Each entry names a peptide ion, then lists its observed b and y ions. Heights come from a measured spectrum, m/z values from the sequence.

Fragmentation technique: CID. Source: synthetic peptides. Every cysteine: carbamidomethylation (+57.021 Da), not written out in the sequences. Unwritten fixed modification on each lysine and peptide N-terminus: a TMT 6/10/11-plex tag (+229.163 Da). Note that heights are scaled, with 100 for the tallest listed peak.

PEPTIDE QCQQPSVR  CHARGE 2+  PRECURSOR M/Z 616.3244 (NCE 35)
175.12 ... 4 = y1
358.23 ... 26 = b1
458.27 ... 41 = y4
518.26 ... 19 = b2
586.33 ... 22 = y5
646.32 ... 26 = b3
714.39 ... 11 = y6
774.38 ... 100 = b4
874.42 ... 41 = y7
958.46 ... 15 = b6
1057.53 ... 26 = b7

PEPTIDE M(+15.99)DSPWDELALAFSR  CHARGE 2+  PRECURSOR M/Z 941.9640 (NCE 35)
377.21 ... 2 = b1
409.22 ... 3 = y3
480.26 ... 6 = y4
492.23 ... 24 = b2
579.26 ... 8 = b3
593.34 ... 5 = y5
664.38 ... 4 = y6
777.46 ... 15 = y7
862.40 ... 3 = b5
906.50 ... 92 = y8
977.42 ... 38 = b6
1021.53 ... 5 = y9
1106.47 ... 8 = b7
1207.61 ... 4 = y10
1219.55 ... 4 = b8
1290.59 ... 6 = b9
1304.66 ... 29 = y11
1391.70 ... 100 = y12
1403.67 ... 6 = b10
1474.71 ... 5 = b11
1506.72 ... 11 = y13
1621.78 ... 2 = b12
1708.81 ... 3 = b13

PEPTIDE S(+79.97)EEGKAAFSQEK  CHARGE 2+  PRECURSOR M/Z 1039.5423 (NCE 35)
376.28 ... 45 = y1
397.17 ... 11 = b1
505.32 ... 7 = y2
526.21 ... 2 = b2
570.79 ... 3 = b6^2
606.31 ... 4 = b7^2
633.38 ... 21 = y3
655.25 ... 42 = b3
683.91 ... 12 = y8^2
712.28 ... 69 = b4
720.41 ... 51 = y4
723.36 ... 5 = b9^2
776.94 ... 31 = y10^2
787.39 ... 6 = b10^2
841.46 ... 63 = y11^2
851.91 ... 100 = b11^2
867.48 ... 46 = y5
938.51 ... 31 = y6
1009.55 ... 72 = y7
1069.53 ... 13 = b5
1140.57 ... 7 = b6
1211.61 ... 12 = b7
1358.68 ... 14 = b8
1366.81 ... 7 = y8
1423.83 ... 66 = y9
1445.71 ... 1 = b9
1552.87 ... 12 = y10
1573.77 ... 5 = b10
1681.92 ... 23 = y11
1702.81 ... 16 = b11

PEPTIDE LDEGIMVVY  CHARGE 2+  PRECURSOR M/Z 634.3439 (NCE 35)
281.15 ... 40 = y2
511.26 ... 7 = y4
757.43 ... 13 = b5
888.47 ... 27 = b6
987.54 ... 100 = b7
1086.61 ... 7 = b8

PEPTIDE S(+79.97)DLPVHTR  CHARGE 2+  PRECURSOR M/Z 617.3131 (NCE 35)
175.12 ... 6 = y1
276.17 ... 4 = y2
397.17 ... 14 = b1
413.23 ... 29 = y3
419.23 ... 6 = y7^2
479.73 ... 6 = b6^2
512.29 ... 76 = y4
530.26 ... 9 = b7^2
609.35 ... 100 = y5
625.28 ... 19 = b3
722.33 ... 90 = b4
821.40 ... 9 = b5
837.46 ... 16 = y7
958.46 ... 5 = b6
1059.51 ... 7 = b7

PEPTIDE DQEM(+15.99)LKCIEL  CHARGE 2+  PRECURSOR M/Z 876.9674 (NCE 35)
345.20 ... 29 = b1
602.30 ... 14 = b3
610.34 ... 14 = b6^2
690.36 ... 29 = b7^2
746.90 ... 29 = b8^2
811.42 ... 100 = b9^2

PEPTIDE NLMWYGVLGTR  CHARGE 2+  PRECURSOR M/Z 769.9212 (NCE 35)
273.17 ... 2 = y5^2
276.17 ... 2 = y2
301.68 ... 2 = y6^2
333.19 ... 7 = y3
344.21 ... 65 = b1
446.27 ... 17 = y4
457.30 ... 77 = b2
476.26 ... 3 = y8^2
545.34 ... 8 = y5
588.34 ... 100 = b3
598.32 ... 1 = y10^2
602.36 ... 43 = y6
765.43 ... 16 = y7
774.42 ... 28 = b4
937.48 ... 37 = b5
951.50 ... 95 = y8
994.50 ... 50 = b6
1082.55 ... 98 = y9
1093.57 ... 64 = b7
1195.63 ... 52 = y10
1206.65 ... 36 = b8
1263.68 ... 13 = b9
1364.72 ... 15 = b10

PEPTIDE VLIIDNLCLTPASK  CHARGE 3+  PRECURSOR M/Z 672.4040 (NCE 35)
316.20 ... 27 = y4^2
329.24 ... 2 = b1
366.73 ... 7 = y5^2
376.28 ... 18 = y1
442.32 ... 4 = b2
463.31 ... 11 = y2
503.28 ... 5 = y7^2
534.34 ... 9 = y3
555.41 ... 11 = b3
559.83 ... 2 = y8^2
631.40 ... 100 = y4
732.45 ... 21 = y5
783.52 ... 4 = b5
843.99 ... 2 = y13^2
845.53 ... 6 = y6
897.56 ... 4 = b6
1005.56 ... 2 = y7
1010.64 ... 12 = b7
1170.68 ... 6 = b8
1283.76 ... 4 = b9
1384.81 ... 11 = b10

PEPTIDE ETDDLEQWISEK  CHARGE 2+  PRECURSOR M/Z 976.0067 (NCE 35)
359.21 ... 7 = b1
376.28 ... 71 = y1
460.26 ... 7 = b2
505.32 ... 12 = y2
574.81 ... 9 = y7^2
575.29 ... 59 = b3
592.35 ... 41 = y3
688.87 ... 9 = y9^2
690.31 ... 100 = b4
705.43 ... 25 = y4
746.38 ... 4 = y10^2
796.90 ... 9 = y11^2
803.40 ... 23 = b5
891.51 ... 34 = y5
932.44 ... 100 = b6
1019.57 ... 18 = y6
1060.50 ... 27 = b7
1148.61 ... 16 = y7
1246.58 ... 36 = b8
1261.70 ... 88 = y8
1359.66 ... 50 = b9
1376.73 ... 59 = y9
1446.69 ... 9 = b10
1491.75 ... 5 = y10
1575.74 ... 27 = b11
1592.80 ... 9 = y11

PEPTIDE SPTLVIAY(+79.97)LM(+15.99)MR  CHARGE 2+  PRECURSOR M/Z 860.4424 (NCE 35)
306.16 ... 13 = y2
317.20 ... 62 = b1
414.26 ... 17 = b2
440.68 ... 2 = y6^2
453.19 ... 5 = y3
497.22 ... 12 = y7^2
515.30 ... 29 = b3
566.28 ... 52 = y4
603.29 ... 6 = y9^2
628.39 ... 73 = b4
653.82 ... 13 = y10^2
702.34 ... 13 = y11^2
727.46 ... 100 = b5
809.31 ... 21 = y5
840.54 ... 66 = b6
880.35 ... 34 = y6
911.58 ... 23 = b7
993.43 ... 74 = y7
1092.50 ... 53 = y8
1154.61 ... 17 = b8
1205.58 ... 11 = y9
1267.69 ... 16 = b9
1306.63 ... 11 = y10
1403.68 ... 76 = y11
1414.73 ... 7 = b10
1545.77 ... 20 = b11